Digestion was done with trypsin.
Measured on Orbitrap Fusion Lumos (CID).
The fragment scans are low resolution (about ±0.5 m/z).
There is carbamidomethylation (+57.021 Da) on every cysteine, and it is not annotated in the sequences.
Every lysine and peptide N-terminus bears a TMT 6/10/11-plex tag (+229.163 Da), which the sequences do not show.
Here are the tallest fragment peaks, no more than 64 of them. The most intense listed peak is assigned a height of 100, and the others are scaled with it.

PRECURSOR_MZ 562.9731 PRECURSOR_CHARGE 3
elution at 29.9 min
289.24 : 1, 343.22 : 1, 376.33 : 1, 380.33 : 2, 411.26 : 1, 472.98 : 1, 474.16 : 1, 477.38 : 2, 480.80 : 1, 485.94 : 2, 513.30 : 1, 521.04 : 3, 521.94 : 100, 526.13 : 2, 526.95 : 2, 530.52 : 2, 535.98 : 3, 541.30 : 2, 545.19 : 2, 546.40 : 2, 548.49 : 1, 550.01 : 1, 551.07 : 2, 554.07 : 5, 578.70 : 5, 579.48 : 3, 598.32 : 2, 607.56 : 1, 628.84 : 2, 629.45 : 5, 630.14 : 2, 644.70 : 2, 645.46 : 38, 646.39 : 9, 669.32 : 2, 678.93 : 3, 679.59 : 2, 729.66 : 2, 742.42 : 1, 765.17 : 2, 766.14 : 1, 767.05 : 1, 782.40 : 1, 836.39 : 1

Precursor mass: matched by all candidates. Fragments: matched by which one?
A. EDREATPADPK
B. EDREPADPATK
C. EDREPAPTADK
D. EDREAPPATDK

B, peptide EDREPADPATK. Count of matched b and y ions: 7 for A, 9 for B, 6 for C and 7 for D.

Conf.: 98%
Annotation:
* 521.94 = b7(2+)
* 645.46 = y4
* 646.39 = y4+i
* 630.14 = b3